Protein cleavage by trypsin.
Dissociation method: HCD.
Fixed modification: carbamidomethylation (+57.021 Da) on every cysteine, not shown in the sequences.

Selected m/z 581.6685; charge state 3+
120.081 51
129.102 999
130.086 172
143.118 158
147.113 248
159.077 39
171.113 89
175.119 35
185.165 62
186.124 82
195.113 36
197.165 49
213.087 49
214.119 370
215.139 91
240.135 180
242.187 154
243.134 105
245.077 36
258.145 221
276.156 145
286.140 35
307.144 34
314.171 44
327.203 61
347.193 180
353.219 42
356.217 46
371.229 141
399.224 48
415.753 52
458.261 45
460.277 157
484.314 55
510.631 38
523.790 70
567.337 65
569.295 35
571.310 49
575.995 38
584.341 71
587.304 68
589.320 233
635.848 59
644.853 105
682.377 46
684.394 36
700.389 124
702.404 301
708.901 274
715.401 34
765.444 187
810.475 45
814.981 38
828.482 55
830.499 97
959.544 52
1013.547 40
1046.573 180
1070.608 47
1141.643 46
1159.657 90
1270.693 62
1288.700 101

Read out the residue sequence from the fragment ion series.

Converting the precursor at m/z 581.6685 (3+) to neutral mass gives 1741.984 Da.

y ladder from the C-terminus, baseline water + proton = 19.018:
y1 147.113: +128.095 = K
y2 276.156: +129.043 = E
y3 347.193: +71.037 = A
y4 460.277: +113.084 = L/I
y5 589.320: +129.043 = E
y6 702.404: +113.084 = L/I
y7 830.499: +128.095 = K
y8 959.544: +129.045 = E
y9 1046.573: +87.029 = S
y10 1159.657: +113.084 = L/I
y11 1288.700: +129.043 = E
Step from the final y ion to the whole peptide (MH+): 454.29 = an unread stretch

Series: b; read from: N-terminus; start: a proton (1.007):
b2 214.119: +213.112 = perhaps G + R, or N + V (order unknown)
b3 327.203: +113.084 = L/I
b5 584.341: +257.138 = perhaps E + K, or R + T (order unknown)

b 327.203 plus y 1288.700 differs from the neutral mass plus two protons by 128.10 = K

What the steps support is [213.112]LKELSEKLELAEK; they leave the rest open. Leu and Ile weigh the same, so both are written L.

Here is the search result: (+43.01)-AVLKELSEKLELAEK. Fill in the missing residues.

- (+43.01)-AV: calculated 213.111, observed 213.112
Calculated mass 1741.983 Da; observed 1741.984 Da.

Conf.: 99%
Assigned peaks: y1-H2O 129.102, y1-NH3 130.086, y1 147.113, a2 186.124, b2 214.119, int(EL-CO) 215.139, int(LK) 242.187, int(EL) 243.134, y2-H2O 258.145, y2 276.156, int(ELA) 314.171, b3 327.203, y3 347.193, int(LKE-H2O) 353.219, int(LEL) 356.217, int(LKE) 371.229, y7++ 415.753, int(KELS) 458.261, y4 460.277, int(LKEL) 484.314, y13+++ 510.631, y9++ 523.790, y5-H2O 571.310, precursor-NH3+++ 575.995, b5 584.341, y5 589.320, y11-H2O++ 635.848, y11++ 644.853, y6-H2O 684.394, y12-NH3++ 700.389, y6 702.404, y12++ 708.901, y13++ 765.444, y14++ 814.981, y7 830.499, y8 959.544, y9 1046.573, y10-H2O 1141.643, y10 1159.657, y11-H2O 1270.693, y11 1288.700